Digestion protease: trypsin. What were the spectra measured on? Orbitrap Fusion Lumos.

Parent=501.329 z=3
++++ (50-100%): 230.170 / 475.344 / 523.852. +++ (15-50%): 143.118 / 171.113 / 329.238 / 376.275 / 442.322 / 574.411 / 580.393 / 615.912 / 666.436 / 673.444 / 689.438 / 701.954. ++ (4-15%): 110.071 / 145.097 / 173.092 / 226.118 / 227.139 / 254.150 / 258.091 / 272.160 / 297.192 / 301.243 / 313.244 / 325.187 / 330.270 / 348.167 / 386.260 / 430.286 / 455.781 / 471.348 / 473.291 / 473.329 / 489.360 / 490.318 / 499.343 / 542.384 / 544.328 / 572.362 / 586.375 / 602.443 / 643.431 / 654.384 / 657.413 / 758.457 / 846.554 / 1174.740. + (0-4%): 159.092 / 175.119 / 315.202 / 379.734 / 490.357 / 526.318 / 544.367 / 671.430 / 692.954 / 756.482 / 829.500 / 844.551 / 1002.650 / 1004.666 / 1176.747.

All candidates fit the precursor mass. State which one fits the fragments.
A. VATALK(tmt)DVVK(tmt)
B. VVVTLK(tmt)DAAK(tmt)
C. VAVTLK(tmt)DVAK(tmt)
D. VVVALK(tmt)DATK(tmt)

VATALK(tmt)DVVK(tmt), option A.

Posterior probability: 0.99
Peak annotations:
143.118 a2
145.097 internal-AT-CO
171.113 b2
173.092 internal-AT
230.170 cleaved tag
254.150 b3-H2O
272.160 b3
325.187 b4-H2O
376.275 y1
455.781 b7-H2O 2+
471.348 internal-LK(tmt)
473.291 internal-K(tmt)D
475.344 y2
523.852 y5 2+
542.384 internal-ALK(tmt)
572.362 internal-K(tmt)DV
574.411 y3
580.393 y6 2+
586.375 internal-LK(tmt)D
615.912 y7 2+
643.431 internal-TALK(tmt)
657.413 internal-ALK(tmt)D
666.436 y8 2+
671.430 y4-H2O
689.438 y4
692.954 y9-H2O 2+
701.954 y9 2+